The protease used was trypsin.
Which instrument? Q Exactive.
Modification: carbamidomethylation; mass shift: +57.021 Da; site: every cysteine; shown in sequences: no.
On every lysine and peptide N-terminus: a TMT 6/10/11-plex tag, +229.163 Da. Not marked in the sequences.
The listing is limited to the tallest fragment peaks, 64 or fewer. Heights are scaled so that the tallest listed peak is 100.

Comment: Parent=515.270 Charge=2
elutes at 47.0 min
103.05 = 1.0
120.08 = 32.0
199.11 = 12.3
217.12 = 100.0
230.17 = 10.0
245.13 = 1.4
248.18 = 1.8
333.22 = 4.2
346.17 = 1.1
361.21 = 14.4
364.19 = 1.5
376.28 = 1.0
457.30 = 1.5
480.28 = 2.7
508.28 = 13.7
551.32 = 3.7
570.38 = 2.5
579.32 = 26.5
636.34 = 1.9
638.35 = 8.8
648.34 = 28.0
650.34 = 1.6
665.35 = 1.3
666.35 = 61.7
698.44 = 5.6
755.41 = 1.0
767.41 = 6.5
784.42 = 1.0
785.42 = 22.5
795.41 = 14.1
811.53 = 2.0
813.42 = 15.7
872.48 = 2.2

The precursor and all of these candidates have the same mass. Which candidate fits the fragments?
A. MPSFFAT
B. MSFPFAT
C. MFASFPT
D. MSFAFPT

C, which is MFASFPT.

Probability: 98%
Assigned peaks:
217.12 y_2
364.19 y_3
361.21 b_1
508.28 b_2
579.32 b_3
666.35 b_4
813.42 b_5
199.11 y_2-18
346.17 y_3-18
648.34 b_4-18
795.41 b_5-18
333.22 a_1
480.28 a_2
551.32 a_3
638.35 a_4
785.42 a_5
245.13 internal FP
120.08 imm(F)
230.17 whole tag